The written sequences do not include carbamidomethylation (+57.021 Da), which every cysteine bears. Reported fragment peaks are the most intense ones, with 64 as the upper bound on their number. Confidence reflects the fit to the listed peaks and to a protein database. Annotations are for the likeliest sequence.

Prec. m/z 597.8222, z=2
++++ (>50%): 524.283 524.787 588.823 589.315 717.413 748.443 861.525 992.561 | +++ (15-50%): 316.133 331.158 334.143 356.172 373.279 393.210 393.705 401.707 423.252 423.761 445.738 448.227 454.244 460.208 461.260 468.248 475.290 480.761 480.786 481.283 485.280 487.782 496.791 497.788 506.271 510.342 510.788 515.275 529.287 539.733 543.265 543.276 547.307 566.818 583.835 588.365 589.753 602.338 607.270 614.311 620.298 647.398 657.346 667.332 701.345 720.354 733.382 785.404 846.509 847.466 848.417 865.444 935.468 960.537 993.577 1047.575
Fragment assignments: 588.823 -> precursor-H2O++ | 524.787 -> y9++ iso1 | 717.413 -> y6 | 524.283 -> y9++ | 589.315 -> precursor-NH3++ | 475.290 -> y4 | 960.537 -> y8 | 423.252 -> y7++ | 588.365 -> y5 | 1047.575 -> y9 | 607.270 -> b5 | 720.354 -> b6 | 515.275 -> y9-H2O++ | 848.417 -> b7 | 331.158 -> SDK internal
Putative IDs:
1) FSDKEIQSLK (very high, 99%)
PTMs: none; Formula: C53H87N13O18; Monoisotopic mass: 1193.6292 Da; Mass error: +0.5 ppm; Matched intensity: 34%; Measured neutral mass: 1193.630 Da; Stretches of unproven order: S8-K10

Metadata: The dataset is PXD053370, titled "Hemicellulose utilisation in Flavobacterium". The sample originates from Flavobacterium sp. F52. Sample conditions: strain: DSM2064 (UW101); material: whole cells; medium: minimal A medium with xyloglucan. The sample was digested using trypsin. MS/MS acquired on Orbitrap Fusion.